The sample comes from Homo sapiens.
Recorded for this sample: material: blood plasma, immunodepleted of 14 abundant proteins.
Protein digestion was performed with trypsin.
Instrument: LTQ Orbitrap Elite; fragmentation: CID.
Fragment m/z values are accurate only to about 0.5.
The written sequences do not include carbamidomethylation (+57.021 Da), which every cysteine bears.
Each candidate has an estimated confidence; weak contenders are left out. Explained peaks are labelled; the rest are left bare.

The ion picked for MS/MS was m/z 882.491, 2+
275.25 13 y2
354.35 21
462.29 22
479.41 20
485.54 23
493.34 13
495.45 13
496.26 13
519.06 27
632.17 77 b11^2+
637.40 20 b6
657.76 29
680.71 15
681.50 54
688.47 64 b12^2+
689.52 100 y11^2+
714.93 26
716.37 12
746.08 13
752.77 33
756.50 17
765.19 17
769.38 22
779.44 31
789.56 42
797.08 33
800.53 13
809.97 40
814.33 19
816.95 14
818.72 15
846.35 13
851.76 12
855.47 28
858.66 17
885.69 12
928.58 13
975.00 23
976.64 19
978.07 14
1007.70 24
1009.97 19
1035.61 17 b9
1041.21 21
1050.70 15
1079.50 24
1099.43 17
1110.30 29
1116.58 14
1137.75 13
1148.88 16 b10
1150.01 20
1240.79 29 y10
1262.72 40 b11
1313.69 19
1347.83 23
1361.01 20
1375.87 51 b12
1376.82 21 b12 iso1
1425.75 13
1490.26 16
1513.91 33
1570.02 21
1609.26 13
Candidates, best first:
1. TAVDHIREILNINQK | highly likely, 95%
PTMs: none | Elemental formula: C76H130N24O24 | Monoisotopic mass: 1762.9690 Da | Explained intensity: 29% | Bond coverage: 8 of 14 | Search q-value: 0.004 | From protein: Complement C2 (C2, P06681) | Residues: 387-401 | Observed mass: 1762.967 Da